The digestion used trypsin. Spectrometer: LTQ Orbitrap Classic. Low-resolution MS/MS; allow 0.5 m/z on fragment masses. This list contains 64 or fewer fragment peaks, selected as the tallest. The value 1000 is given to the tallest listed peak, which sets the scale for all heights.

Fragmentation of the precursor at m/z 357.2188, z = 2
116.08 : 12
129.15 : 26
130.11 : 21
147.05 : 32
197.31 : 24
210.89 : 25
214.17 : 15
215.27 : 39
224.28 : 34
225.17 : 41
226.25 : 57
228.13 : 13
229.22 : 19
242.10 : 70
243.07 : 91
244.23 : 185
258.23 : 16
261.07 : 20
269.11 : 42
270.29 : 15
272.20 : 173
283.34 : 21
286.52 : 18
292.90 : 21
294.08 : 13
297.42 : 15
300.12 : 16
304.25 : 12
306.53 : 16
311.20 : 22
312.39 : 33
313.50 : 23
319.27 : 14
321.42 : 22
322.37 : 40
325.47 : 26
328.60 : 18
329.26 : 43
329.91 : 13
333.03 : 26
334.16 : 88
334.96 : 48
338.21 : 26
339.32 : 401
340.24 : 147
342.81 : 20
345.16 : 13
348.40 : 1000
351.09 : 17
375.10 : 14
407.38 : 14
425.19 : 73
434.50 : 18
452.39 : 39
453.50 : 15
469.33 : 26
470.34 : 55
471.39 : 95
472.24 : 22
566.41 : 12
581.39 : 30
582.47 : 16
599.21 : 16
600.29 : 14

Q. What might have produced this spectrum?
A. NKAGVPK
Match confidence: 95%

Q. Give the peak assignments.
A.
| m/z | ion |
|---|---|
| 129.15 | y1-H2O |
| 215.27 | a2 |
| 225.17 | b2-H2O |
| 243.07 | b2 |
| 244.23 | y2 |
| 348.40 | prec-H2O++ |
| 452.39 | b5-H2O |
| 453.50 | b5-H2O isotope |
| 470.34 | b5 |
| 471.39 | y5 |
| 472.24 | y5 isotope |
| 581.39 | y6-H2O |

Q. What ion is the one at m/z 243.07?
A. The ion at m/z 243.07 is b2, corresponding to the first 2 residues (NK), charge 1+.